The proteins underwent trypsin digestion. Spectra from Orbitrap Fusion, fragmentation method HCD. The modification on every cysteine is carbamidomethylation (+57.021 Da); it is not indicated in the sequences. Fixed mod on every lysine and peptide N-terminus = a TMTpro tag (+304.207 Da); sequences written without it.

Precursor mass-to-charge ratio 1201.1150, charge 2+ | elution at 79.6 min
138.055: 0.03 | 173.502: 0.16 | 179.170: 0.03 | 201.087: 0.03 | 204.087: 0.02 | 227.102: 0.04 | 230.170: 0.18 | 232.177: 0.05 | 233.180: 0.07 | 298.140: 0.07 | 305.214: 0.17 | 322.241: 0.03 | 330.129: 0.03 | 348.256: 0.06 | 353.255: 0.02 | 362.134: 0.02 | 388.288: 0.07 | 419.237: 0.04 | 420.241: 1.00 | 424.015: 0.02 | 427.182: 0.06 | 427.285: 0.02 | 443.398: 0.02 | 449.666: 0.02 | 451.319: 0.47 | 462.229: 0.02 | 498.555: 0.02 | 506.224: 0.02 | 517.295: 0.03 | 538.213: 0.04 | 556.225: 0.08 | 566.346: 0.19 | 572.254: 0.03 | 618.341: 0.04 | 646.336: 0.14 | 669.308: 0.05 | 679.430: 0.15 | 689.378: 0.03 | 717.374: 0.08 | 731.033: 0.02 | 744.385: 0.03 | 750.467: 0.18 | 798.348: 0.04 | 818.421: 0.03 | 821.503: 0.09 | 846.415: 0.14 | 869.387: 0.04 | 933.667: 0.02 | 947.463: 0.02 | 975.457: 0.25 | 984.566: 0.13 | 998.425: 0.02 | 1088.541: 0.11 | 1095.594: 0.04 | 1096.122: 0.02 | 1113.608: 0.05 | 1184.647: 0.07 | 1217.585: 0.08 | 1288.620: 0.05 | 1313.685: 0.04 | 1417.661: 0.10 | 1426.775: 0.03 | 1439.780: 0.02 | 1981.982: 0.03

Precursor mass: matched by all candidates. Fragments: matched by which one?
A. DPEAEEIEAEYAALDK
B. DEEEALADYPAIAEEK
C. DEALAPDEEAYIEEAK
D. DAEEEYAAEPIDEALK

The answer is DPEAEEIEAEYAALDK, option A.

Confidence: 99%
Assignments: 201.087 internal EA, 227.102 internal PE, 298.140 internal PEA, 305.214 tag ion, 330.129 internal EAE, 420.241 b1+, 427.182 internal PEAE, 451.319 y1+, 517.295 b2+, 556.225 internal PEAEE, 566.346 y2+, 618.341 a3+, 646.336 b3+, 669.308 internal PEAEEI, 679.430 y3+, 689.378 a4+, 717.374 b4+, 750.467 y4+, 818.421 a5+, 821.503 y5+, 846.415 b5+, 947.463 a6+, 975.457 b6+, 984.566 y6+, 1088.541 b7+, 1095.594 y7-H2O+, 1113.608 y7+, 1184.647 y8+, 1217.585 b8+, 1288.620 b9+, 1313.685 y9+, 1417.661 b10+, 1426.775 y10+, 1981.982 y15+